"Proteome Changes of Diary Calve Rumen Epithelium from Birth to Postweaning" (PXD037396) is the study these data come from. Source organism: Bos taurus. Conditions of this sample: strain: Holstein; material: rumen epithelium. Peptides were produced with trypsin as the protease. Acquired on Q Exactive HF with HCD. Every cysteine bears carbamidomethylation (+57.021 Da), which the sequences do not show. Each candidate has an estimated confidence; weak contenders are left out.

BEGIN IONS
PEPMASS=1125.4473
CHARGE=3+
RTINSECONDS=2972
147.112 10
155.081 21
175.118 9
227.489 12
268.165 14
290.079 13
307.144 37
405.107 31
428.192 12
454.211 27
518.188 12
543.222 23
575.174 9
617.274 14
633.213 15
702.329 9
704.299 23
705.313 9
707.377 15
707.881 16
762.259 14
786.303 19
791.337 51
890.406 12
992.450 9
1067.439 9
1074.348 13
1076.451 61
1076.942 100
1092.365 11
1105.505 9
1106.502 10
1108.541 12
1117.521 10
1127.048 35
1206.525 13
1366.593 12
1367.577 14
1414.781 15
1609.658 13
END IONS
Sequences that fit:
1. CEDIDECSTIPGICDGGECTNTVSSYFCK (confident)
Chemical formula: C135H208N36O55S5; Monoisotopic mass: 3373.3189 Da; Precursor mass error: +0.3 ppm; Matched intensity: 60%; Bond coverage: 17 of 28; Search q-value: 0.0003; Precursor neutral mass: 3373.320 Da; Stretches of unproven order: C1-E2, C7-I10, P11-D15, G16-E18, N21-T22
Interpreted peaks: 147.112 (y1) | 307.144 (y2) | 454.211 (y3) | 617.274 (y4) | 704.299 (y5) | 791.337 (y6) | 890.406 (y7) | 1105.505 (y9) | 1206.525 (y10) | 1366.593 (y11) | 1609.658 (y14) | 1076.451 (y19++) | 290.079 (b2) | 405.107 (b3) | 518.188 (b4) | 633.213 (b5) | 762.259 (b6) | 1067.439 (y19-H2O++) | 1092.365 (b9-H2O) | 155.081 (internal-PG) | 268.165 (internal-IPG) | 428.192 (internal-PGIC) | 543.222 (internal-PGICD) | 1106.502 (y9 M+1)